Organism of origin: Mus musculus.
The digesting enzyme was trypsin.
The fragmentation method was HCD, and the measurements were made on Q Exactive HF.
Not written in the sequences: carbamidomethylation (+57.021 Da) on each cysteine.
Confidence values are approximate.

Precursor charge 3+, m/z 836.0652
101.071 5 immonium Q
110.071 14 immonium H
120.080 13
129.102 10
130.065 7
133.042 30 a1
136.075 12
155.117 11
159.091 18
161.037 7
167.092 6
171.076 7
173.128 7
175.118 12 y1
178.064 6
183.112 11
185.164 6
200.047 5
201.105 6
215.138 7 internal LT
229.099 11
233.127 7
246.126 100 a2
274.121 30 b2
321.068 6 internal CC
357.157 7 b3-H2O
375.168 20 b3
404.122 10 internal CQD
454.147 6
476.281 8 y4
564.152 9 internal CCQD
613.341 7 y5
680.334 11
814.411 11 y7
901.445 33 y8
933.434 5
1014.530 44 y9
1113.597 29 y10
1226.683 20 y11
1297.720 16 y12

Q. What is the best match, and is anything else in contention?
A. CLTSACCQDLALVLSSNHSLTR
Confidence: 0.99

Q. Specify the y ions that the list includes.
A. y1, y4, y5, y7, y8, y9, y10, y11 and y12.

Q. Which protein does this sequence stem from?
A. NACHT, LRR and PYD domains-containing protein 3 (Nlrp3, Q8R4B8), residues 835 to 856.